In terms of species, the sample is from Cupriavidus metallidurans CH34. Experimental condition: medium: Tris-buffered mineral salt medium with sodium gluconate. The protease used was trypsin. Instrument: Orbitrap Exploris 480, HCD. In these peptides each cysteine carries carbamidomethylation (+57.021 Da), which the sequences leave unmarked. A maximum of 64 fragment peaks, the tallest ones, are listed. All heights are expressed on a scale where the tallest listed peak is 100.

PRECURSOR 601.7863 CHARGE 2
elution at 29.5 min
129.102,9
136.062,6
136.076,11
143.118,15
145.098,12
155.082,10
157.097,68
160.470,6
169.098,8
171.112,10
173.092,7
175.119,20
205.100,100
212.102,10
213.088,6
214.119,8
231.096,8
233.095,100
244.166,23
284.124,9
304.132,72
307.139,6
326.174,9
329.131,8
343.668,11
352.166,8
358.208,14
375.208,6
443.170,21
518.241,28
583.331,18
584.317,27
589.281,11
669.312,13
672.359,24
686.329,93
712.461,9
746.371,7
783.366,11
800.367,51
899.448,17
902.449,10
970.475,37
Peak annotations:
y2 +PK 244.166
y3 +N 358.208
y4 +C 518.241
y5 +A 589.281
y6 +P 686.329
y6^2+ 343.668
y7 +N 800.367
y8 +V 899.448
y9 +A 970.475
b2 +TM 233.095
b3 +A 304.132
y1-H2O 129.102
y6-NH3 669.312
a2 205.100
int. AV-CO 143.118
int. PA 169.098
int. AV 171.112
int. NP 212.102
int. VN 214.119
int. NPAC 443.170
Interpretation: TMAVNPACNPK
ID confidence: 0.99
Mods: only the fixed ones
Chemical formula: C49H83N15O16S2
Calculated monoisotopic mass: 1201.5584 Da
Mass error: -0.3 ppm
Order not fixed by the main ion series: T1-M2, P10-K11